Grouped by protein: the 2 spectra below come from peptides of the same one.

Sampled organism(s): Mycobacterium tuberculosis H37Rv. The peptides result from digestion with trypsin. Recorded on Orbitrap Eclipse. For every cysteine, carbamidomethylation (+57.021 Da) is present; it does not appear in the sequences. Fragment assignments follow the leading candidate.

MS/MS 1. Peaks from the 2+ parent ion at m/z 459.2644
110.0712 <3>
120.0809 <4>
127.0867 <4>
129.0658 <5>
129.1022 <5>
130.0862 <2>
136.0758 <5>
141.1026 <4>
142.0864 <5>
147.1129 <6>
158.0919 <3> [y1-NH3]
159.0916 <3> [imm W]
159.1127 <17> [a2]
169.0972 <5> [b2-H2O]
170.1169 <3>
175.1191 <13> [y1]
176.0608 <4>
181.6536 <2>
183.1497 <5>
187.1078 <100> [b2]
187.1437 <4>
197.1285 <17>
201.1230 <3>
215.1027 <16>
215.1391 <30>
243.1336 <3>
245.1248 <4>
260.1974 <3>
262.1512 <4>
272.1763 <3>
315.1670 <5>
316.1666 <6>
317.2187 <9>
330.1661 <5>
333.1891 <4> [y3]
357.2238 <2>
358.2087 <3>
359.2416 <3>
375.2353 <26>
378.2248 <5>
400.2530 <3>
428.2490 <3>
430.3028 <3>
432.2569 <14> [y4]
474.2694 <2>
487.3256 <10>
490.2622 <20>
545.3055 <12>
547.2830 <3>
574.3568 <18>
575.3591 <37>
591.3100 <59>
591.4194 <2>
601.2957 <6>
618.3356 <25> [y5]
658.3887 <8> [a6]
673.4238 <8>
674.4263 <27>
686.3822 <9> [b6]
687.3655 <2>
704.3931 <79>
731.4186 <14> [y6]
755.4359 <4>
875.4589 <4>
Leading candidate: SVIWVTGR, probability 99%
Another precursor seems to contribute: EIVSGLGLK, charge 2, m/z 458.28; its peaks: y1 147.1129, b2 243.1336, y2 260.1974, y3 317.2187, y4 430.3028, y5 487.3256, y6 574.3568, y7 673.4238

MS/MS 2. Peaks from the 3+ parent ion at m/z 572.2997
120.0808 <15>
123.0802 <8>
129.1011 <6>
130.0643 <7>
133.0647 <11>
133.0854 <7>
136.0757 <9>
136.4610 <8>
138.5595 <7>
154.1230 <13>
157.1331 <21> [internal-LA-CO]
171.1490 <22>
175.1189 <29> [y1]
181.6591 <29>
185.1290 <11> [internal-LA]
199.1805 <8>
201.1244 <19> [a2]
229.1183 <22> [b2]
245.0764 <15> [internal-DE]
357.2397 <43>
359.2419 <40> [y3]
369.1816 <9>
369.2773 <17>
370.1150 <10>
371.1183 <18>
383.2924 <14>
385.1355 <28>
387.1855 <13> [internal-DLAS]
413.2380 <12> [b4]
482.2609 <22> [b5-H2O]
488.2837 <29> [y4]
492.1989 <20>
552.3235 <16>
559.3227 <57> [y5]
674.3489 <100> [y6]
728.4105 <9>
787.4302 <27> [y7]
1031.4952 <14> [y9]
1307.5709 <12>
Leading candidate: IDLASLADELDAEALR, probability 99%

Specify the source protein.
Conserved protein (Rv3256c, O05899).

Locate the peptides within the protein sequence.
SVIWVTGR (57-64), IDLASLADELDAEALR (181-196).

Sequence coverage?
24 of its 346 residues (7%).